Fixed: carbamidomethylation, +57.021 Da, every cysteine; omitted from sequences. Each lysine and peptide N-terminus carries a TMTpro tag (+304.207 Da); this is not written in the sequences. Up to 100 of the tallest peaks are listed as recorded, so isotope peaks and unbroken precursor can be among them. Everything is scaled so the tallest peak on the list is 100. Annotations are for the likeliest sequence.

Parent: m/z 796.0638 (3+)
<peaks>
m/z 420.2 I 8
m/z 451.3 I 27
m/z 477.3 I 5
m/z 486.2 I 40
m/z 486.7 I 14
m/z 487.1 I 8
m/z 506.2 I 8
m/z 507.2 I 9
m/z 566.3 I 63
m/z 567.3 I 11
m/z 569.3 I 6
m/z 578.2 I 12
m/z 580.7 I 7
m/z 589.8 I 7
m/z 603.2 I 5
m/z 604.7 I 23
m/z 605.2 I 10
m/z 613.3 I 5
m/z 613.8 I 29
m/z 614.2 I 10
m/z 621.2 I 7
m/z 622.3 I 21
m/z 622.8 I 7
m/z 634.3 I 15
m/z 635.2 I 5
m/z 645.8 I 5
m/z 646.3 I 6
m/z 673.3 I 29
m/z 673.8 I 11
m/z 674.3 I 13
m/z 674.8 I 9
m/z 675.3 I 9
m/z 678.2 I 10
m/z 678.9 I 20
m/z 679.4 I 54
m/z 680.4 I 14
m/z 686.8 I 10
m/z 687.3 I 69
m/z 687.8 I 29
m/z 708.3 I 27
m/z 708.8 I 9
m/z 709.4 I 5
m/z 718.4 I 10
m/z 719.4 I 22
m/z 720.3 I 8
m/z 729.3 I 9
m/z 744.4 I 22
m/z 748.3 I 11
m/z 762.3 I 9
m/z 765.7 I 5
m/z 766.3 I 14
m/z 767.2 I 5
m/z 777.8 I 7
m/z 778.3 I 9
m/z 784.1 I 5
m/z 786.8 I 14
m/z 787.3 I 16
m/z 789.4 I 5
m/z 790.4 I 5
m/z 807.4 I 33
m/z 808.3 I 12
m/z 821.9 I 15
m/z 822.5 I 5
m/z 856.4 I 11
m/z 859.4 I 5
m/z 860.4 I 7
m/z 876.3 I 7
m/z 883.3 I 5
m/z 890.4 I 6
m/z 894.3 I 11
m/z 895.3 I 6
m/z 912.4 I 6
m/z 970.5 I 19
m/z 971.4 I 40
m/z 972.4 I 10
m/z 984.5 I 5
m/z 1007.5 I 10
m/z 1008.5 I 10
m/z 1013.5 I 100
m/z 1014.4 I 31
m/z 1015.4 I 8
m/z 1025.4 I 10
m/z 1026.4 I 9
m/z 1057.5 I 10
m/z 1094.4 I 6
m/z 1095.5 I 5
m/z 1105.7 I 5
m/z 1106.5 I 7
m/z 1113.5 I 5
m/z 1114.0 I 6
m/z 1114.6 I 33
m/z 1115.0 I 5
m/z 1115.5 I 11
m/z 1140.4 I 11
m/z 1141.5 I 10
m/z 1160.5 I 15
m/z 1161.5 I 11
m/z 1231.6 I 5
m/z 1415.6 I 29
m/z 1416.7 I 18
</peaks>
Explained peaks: 673.3: y6, 744.4: y7, 859.4: y8, 1013.5: y10, 507.2: y10^2, 1160.5: y11, 580.7: y11^2, 1231.6: y12, 1415.6: y14, 708.3: y14^2, 766.3: y15^2, 420.2: b1, 719.4: b3, 856.4: b4, 971.4: b5, 486.2: b5^2, 613.8: b8^2, 687.3: b9^2, 821.9: b12^2, 1106.5: b18^2, 678.2: b9-H2O^2, 578.2: b7^2 or a2, 720.3: b3+i, 972.4: b5+i, 1161.5: y11+i, 1416.7: y14+i
Peptide call: DWLHDPSAFPGDAGEQAIR - very strong
Mods: only the fixed ones | Monoisotopic mass: 2385.1674 Da | Error: +0.9 ppm | Share of listed intensity explained: 40% | Measured neutral mass: 2385.170 Da

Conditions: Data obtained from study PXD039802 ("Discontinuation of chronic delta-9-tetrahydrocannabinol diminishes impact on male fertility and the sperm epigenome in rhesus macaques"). Source species: Macaca mulatta. Conditions of this sample: run type: fraction series; material: seminal fluid; mixed conditions: pre-THC, moderate THC, heavy THC and post-discontinuation samples plus pooled reference. The peptides result from digestion with trypsin. Analysis was carried out on Orbitrap Fusion. MS2 resolution: low (0.5 m/z tolerance).